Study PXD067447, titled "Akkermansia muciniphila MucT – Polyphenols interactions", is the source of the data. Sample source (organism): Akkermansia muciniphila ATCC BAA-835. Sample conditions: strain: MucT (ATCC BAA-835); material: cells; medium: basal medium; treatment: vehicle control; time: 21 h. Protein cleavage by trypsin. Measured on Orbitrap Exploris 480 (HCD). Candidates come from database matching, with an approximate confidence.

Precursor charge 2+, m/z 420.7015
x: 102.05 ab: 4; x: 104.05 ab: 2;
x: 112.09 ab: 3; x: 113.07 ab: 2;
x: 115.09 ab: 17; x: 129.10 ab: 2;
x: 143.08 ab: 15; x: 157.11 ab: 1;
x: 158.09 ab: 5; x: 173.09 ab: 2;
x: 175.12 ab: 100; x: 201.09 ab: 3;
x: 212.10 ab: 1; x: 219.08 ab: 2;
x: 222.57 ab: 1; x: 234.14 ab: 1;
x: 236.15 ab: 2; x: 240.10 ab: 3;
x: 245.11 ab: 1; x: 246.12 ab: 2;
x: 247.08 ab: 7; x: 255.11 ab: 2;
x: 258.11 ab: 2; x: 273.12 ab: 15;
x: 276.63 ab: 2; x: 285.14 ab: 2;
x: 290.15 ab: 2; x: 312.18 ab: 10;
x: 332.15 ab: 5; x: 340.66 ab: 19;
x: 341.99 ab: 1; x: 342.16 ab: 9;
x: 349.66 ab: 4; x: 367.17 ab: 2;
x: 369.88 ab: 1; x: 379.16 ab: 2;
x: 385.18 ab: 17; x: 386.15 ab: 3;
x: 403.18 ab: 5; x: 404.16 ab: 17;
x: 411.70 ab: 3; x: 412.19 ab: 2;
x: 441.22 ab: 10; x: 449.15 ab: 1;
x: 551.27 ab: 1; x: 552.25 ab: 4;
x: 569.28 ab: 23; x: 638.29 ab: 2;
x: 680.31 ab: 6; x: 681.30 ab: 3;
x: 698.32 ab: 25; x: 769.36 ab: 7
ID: AAEQEHR, 0.99
PTMs: none
Chemical formula: C33H53N13O13
Calculated mass: 839.3886 Da
Cleavages seen: 6 of 6
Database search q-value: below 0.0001
Taxon: Akkermansia muciniphila
Neutral mass: 839.388 Da
Matched peaks:
102.05: Imm-E
112.09: Imm-R-17
115.09: a2
143.08: b2
157.11: y1-18
158.09: y1-17
173.09: int AE-28
175.12: y1
201.09: int AE
240.10: int EQ-18
258.11: int EQ
276.63: y4-17^2+
285.14: y4^2+
312.18: y2
340.66: y5-18^2+
349.66: y5^2+
385.18: y6^2+
411.70: precursor-18^2+
412.19: precursor-17^2+
441.22: y3
551.27: y4-18
552.25: y4-17
569.28: y4
680.31: y5-18
698.32: y5
769.36: y6